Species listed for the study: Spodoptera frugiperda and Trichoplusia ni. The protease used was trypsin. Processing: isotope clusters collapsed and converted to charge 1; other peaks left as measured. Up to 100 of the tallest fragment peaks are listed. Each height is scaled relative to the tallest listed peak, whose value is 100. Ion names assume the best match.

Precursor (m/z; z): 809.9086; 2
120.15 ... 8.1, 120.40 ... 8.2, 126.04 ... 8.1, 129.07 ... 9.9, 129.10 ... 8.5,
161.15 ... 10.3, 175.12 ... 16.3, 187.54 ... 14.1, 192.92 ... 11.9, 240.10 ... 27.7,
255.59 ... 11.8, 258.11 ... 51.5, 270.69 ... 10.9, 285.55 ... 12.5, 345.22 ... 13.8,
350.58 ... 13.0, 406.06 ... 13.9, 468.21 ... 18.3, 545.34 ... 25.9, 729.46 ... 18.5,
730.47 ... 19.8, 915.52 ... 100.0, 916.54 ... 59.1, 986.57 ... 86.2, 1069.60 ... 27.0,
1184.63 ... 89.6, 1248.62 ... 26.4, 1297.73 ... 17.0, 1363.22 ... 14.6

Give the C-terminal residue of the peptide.
Arginine (R)

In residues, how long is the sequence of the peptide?
Number of residues: 15.

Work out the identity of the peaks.
129.07,internal AG
175.12,y1
240.10,b2-H2O
258.11,b2
345.22,y3
468.21,b4-H2O
545.34,y5
729.46,y7
915.52,y9
986.57,y10
1069.60,y11-CH4SO
1248.62,y12

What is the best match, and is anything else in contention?
EQIDM(ox)AGEAISIAVR
Posterior probability: 99%